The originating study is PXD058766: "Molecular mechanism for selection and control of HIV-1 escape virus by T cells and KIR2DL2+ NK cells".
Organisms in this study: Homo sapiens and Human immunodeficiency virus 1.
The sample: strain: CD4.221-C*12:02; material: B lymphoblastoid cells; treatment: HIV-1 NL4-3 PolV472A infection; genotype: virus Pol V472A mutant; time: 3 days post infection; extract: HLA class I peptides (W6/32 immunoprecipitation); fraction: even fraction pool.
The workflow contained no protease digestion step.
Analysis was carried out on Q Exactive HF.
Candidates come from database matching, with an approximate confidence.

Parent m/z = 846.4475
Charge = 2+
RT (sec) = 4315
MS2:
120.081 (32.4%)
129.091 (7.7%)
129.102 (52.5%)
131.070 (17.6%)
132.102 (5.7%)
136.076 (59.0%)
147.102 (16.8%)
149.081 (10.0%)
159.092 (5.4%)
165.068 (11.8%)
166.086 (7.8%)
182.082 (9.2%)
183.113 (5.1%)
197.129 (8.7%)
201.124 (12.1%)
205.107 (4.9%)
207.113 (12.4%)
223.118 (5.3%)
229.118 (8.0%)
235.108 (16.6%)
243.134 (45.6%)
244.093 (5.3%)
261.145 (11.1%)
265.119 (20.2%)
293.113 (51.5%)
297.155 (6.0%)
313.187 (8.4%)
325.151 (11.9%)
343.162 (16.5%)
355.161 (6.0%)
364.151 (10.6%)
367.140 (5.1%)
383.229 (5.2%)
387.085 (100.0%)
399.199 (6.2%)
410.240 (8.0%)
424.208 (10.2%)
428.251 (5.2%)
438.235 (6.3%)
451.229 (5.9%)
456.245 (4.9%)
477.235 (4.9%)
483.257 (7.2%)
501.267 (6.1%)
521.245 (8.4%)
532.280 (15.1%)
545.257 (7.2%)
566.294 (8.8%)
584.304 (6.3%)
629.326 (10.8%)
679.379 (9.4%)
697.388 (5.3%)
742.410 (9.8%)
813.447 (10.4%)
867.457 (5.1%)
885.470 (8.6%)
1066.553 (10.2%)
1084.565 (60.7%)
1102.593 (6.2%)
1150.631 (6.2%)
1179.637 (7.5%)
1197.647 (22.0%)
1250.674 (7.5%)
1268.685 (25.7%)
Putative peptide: EVNIKTAEAQLAYEL 99%
Modified residues: none
Precursor error: +1.6 ppm
Explained intensity: 40%
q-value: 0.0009
Source protein: Flotillin-2 (FLOT2, Q14254)
Position in protein: 229-243
Precursor neutral mass: 1690.880 Da
Residues the ladder does not order: E1-V2, K5-E8, A9-Q10
Ions assigned: {"1084.57": "b(10)", "136.08": "Imm-Y", "243.13": "y(2)-H2O", "1268.69": "b(12)", "1197.65": "b(11)", "343.16": "b(3)", "201.12": "a(2)", "325.15": "b(3)-H2O", "261.15": "y(2)", "364.15": "internal AYE", "424.21": "y(3)", "1066.55": "b(10)-H2O", "885.47": "b(8)", "313.19": "internal AQL", "229.12": "b(2)", "1250.67": "b(12)-H2O", "1179.64": "b(11)-H2O", "438.24": "b(4)-H2O", "132.10": "y(1)", "428.25": "a(4)", "867.46": "b(8)-H2O", "477.24": "y(4)-H2O", "456.25": "b(4)"}